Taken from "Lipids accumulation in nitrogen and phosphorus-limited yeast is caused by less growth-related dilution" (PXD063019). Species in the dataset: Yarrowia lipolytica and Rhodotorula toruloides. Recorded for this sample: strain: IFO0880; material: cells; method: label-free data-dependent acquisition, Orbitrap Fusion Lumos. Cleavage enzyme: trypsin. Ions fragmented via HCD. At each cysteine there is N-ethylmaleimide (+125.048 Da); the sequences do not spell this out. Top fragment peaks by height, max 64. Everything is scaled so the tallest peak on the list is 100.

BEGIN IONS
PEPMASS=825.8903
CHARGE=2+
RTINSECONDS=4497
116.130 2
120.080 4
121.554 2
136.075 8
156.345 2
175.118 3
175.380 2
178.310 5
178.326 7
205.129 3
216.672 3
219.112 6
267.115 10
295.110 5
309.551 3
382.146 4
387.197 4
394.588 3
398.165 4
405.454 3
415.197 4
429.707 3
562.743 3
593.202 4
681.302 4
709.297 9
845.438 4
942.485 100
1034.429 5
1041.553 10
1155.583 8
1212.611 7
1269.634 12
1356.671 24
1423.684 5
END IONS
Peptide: YMSGGNVPCPVVFR (prob. 0.99)
Modifications: only the fixed ones
Bonds covered: 8 of 13
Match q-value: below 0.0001
Neutral mass: 1649.766 Da
Termini: one end was not made by the enzyme
Peak identities: imm. F 120.08, imm. Y 136.08, y1 175.12, a2 267.12, b2 295.11, b3 382.15, b6-NH3 593.20, a7 681.30, b7 709.30, y6 845.44, y7 942.49, y8 1041.55, y9 1155.58, y10 1212.61, y11 1269.63, y12 1356.67